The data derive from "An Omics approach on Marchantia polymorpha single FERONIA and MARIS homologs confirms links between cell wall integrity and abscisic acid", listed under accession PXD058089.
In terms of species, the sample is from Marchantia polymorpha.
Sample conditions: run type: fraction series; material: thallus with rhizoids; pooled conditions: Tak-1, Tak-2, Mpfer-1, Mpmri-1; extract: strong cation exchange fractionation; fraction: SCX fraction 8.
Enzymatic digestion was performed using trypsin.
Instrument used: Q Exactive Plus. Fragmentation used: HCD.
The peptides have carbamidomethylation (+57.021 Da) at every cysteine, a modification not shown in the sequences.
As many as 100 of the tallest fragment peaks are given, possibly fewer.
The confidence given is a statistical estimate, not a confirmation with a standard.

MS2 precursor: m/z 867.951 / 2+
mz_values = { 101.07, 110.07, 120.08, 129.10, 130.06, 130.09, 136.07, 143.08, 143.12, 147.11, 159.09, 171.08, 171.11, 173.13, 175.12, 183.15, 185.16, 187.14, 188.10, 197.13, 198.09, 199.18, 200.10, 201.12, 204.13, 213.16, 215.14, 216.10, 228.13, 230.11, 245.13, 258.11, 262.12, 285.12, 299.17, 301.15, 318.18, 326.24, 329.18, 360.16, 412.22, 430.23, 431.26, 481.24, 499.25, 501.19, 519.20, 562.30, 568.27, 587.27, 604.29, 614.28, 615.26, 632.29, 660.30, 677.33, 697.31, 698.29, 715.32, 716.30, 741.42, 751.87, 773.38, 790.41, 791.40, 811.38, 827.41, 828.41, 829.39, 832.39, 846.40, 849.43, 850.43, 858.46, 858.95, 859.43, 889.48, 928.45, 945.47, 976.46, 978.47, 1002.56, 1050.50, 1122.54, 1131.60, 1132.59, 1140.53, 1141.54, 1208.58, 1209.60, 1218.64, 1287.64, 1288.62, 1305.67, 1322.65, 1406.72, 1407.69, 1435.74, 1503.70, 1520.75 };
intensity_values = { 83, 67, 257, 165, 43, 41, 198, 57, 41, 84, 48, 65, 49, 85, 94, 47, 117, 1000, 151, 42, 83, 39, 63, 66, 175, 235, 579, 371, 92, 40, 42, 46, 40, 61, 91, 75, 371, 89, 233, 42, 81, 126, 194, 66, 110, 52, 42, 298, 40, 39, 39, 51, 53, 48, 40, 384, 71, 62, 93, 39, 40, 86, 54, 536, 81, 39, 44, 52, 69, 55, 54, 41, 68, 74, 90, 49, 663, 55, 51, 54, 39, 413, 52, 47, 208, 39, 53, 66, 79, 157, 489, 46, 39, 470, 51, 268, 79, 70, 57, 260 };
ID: TLNTSSEIVLDMLNGK
Estimated confidence: 0.99
Mods: none | Formula: C73H127N19O27S | Monoisotopic mass: 1733.8870 Da | Backbone bonds with an ion: 14 of 15 | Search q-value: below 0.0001 | Precursor neutral mass: 1733.887 Da | Stretches of unproven order: T1-L2
Peak labels: 129.10 = y1-H2O, 130.09 = y1-NH3, 147.11 = y1, 185.16 = int(IV-CO), 187.14 = a2, 188.10 = int(NT-CO), 197.13 = b2-H2O, 198.09 = int(NT-H2O), 204.13 = y2, 213.16 = int(IV), 215.14 = b2, 216.10 = int(NT), 228.13 = int(LN), 301.15 = y3-NH3, 318.18 = y3, 326.24 = int(IVL), 329.18 = b3, 360.16 = int(LDM), 412.22 = b4-H2O, 430.23 = b4, 431.26 = y4, 499.25 = b5-H2O, 562.30 = y5, 604.29 = b6, 660.30 = y6-NH3, 677.33 = y6, 715.32 = b7-H2O, 716.30 = b7-NH3, 751.87 = y14-H2O++, 773.38 = y7-NH3, 790.41 = y7, 828.41 = b8-H2O, 829.39 = b8-NH3, 859.43 = prec-NH3++, 889.48 = y8, 928.45 = b9-NH3, 1002.56 = y9, 1131.60 = y10, 1218.64 = y11, 1305.67 = y12, 1406.72 = y13, 1520.75 = y14